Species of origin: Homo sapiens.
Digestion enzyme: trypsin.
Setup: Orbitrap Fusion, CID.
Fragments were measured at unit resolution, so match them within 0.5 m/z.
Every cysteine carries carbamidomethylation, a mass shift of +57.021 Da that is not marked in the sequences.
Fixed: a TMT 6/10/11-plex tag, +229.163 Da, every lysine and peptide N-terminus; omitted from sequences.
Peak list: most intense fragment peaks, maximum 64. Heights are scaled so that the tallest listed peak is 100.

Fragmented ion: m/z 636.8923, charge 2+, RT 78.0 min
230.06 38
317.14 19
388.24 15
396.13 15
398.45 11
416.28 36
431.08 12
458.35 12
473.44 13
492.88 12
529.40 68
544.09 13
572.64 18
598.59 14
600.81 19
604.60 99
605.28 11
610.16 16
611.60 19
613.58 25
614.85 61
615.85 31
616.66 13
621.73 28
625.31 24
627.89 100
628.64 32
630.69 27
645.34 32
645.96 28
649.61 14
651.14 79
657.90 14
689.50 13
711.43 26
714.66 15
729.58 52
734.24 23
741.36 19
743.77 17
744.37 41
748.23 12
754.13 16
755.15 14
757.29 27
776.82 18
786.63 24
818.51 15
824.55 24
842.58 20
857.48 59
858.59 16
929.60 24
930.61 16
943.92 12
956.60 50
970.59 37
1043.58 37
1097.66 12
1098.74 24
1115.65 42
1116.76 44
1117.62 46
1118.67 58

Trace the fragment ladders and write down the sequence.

Precursor: m/z 636.8923; charge: 2+; neutral mass: 1271.770 Da.

With water plus a proton (19.018) as the starting point, the y ladder from the C-terminus reads:
y(n) 645.34: +626.32 = an unread stretch
y(n) 744.37: +99.03 = V
y(n) 857.48: +113.11 = L/I
y(n) 956.60: +99.12 = V
Beyond the last y ion, up to the whole peptide (MH+): 316.18 = S with the terminal +229.16

Starting from a proton (1.007), the b series reads from the N-terminus:
b1 317.14: +316.13 = S with the terminal +229.16
b2 416.28: +99.14 = V
b3 529.40: +113.12 = L/I
b5 729.58: +200.18 = a gap that may be A + E, or L/I + S, or T + V (this step gives no order)
b6 842.58: +113.00 = L/I
b7 970.59: +128.01 = Q
b8 1098.74: +128.15 = Q
Whole peptide (MH+, less water) minus the last b ion: 156.03 = R

From b 729.58, y 645.34 and the neutral mass: 101.14 = T

The matching peptide is SVLVTIQQR; 1271.776 Da is its calculated mass. The steps do not tell L from I, so the letters chosen there are not shown by the ladders.

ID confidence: almost certain, 99%
Peaks accounted for: b1 = 317.14 | a2 = 388.24 | b2 = 416.28 | b3 = 529.40 | prec-H2O++ = 627.89 | y5 = 645.34 | b5-H2O = 711.43 | b5 = 729.58 | y6 = 744.37 | b6-H2O = 824.55 | b6 = 842.58 | y7 = 857.48 | y7 13C = 858.59 | y8 = 956.60 | b7 = 970.59 | b8 = 1098.74